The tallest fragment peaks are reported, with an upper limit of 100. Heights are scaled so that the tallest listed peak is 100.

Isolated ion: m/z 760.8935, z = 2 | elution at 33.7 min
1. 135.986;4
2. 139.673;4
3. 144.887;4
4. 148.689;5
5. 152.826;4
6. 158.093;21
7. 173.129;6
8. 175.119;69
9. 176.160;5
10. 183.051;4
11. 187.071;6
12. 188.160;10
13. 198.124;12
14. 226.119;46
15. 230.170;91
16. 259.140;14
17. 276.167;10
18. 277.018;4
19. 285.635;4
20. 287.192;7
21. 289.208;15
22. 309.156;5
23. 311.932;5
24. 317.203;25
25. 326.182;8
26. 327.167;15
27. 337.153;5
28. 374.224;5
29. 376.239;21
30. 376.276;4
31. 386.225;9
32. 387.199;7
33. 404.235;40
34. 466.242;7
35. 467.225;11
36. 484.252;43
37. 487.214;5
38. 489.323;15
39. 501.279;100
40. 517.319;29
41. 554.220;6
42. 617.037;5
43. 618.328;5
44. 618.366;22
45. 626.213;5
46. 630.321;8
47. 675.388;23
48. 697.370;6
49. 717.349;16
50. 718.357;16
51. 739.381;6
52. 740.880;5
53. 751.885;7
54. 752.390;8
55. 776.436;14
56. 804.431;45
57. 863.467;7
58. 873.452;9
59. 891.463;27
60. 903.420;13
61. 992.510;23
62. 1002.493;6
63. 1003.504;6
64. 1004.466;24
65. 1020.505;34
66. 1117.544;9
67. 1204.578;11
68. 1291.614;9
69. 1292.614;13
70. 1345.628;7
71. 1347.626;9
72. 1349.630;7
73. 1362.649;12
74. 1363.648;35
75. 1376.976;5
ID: (+229.16)-SSLTGESEPQTR - 0.99
Molecular formula: C59[13C]4H106N17[15N]O25; Precursor mass error: +2.9 ppm; Matched intensity: 77%; Bonds covered: 10 of 11; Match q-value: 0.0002; Termini: one end was not made by the enzyme; Residues whose order the peaks leave open: P9-Q10
Peak identities: 158.093 [y(1)-NH3]; 175.119 [y(1)]; 187.071 [int GE]; 198.124 [int PQ-CO]; 226.119 [int PQ]; 230.170 [cleaved tag]; 259.140 [y(2)-NH3]; 276.167 [y(2)]; 289.208 [a(1)]; 309.156 [int PQT-H2O]; 317.203 [b(1)]; 327.167 [int PQT]; 376.239 [a(2)]; 386.225 [b(2)-H2O]; 387.199 [y(3)-NH3]; 404.235 [b(2)]; 484.252 [y(4)-NH3]; 489.323 [a(3)]; 501.279 [y(4)]; 517.319 [b(3)]; 618.366 [b(4)]; 630.321 [y(5)]; 675.388 [b(5)]; 717.349 [y(6)]; 751.885 [parent-H2O^2]; 752.390 [parent-H2O^2 M+1]; 776.436 [a(6)]; 804.431 [b(6)]; 863.467 [a(7)]; 873.452 [b(7)-H2O]; 891.463 [b(7)]; 903.420 [y(8)]; 992.510 [a(8)]; 1002.493 [b(8)-H2O]; 1003.504 [b(8)-H2O M+1]; 1004.466 [y(9)]; 1020.505 [b(8)]; 1204.578 [y(11)]

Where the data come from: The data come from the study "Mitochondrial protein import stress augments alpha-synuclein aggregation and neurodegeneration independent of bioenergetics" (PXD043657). Source organism: Mus musculus. The sample: material: spinal cord, Triton X-100 insoluble fraction; extract: 0.5% Triton X-100 insoluble fraction. For digestion, trypsin was used. The mass spectrometer used for acquisition was Orbitrap Fusion Lumos.